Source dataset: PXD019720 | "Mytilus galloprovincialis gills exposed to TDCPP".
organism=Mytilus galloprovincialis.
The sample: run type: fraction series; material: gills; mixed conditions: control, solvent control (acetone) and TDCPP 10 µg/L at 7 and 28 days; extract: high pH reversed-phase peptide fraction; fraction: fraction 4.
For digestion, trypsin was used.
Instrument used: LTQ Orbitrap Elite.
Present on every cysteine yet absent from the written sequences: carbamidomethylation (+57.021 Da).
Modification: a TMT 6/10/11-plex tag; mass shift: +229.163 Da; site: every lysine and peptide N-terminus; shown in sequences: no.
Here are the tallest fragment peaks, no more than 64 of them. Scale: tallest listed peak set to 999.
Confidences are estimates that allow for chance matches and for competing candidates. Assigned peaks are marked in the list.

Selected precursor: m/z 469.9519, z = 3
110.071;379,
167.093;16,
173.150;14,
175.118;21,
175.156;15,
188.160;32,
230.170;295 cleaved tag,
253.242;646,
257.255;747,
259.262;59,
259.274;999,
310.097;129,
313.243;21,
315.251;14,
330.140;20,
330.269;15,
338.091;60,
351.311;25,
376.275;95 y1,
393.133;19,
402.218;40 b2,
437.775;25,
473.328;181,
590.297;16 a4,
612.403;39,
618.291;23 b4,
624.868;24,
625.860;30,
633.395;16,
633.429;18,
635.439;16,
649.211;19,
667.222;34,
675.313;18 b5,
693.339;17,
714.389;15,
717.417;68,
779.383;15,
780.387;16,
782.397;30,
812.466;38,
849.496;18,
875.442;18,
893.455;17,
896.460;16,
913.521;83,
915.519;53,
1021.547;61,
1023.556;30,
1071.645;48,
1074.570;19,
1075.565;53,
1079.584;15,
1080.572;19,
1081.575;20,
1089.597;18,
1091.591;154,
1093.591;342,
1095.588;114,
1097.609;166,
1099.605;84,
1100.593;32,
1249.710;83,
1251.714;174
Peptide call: GDSEGKK
Probability: 90%
PTMs: only the fixed ones | Formula: C52[13C]12H109N12[15N]3O19 | Calculated mass: 1406.8338 Da | Explained intensity: 8% | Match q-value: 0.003 | From protein: 2-oxoglutarate dehydrogenase, mitochondrial (MGAL_10B090584, A0A8B6D0A9) | Species: Mytilus galloprovincialis | Measured neutral mass: 1406.834 Da | Order taken from the database: G1-D2, S3-E4